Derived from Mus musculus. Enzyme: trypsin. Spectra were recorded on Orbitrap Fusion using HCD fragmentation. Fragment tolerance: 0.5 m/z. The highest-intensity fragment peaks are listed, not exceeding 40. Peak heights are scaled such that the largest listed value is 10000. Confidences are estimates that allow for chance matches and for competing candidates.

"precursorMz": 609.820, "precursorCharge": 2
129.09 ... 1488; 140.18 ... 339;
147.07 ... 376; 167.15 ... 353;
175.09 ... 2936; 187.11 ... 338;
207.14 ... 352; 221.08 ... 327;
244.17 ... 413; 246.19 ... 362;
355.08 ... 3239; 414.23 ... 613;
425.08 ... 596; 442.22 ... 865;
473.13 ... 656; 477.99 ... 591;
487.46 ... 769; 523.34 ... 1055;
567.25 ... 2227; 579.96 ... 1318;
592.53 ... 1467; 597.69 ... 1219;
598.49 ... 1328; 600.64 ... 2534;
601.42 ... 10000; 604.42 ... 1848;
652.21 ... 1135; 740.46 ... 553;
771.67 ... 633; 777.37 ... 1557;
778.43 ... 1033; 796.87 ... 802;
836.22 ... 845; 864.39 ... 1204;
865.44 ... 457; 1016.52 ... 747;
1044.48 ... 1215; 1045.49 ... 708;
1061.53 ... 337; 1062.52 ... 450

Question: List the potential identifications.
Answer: (-17.03)-QSRSPLPSHAR
Conf.: 99%

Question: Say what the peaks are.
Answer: [(175.09, "y1"), (246.19, "y2"), (567.25, "y5"), (777.37, "y7"), (864.39, "y8"), (355.08, "b3"), (442.22, "b4"), (652.21, "b6"), (836.22, "b8"), (1044.48, "b10"), (425.08, "b4-NH3"), (414.23, "a4"), (1016.52, "a10"), (600.64, "precursor-H2O++"), (865.44, "y8 iso1"), (1045.49, "b10 iso1")]

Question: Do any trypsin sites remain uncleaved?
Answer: No cut occurred after R3, so the count is 1.

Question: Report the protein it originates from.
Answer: Isoform 4 of Myelin basic protein (Mbp, P04370-4), residues 63 to 73.

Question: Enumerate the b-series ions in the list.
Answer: b3, b4, b6, b8 and b10.

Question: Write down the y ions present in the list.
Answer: y1, y2, y5, y7 and y8.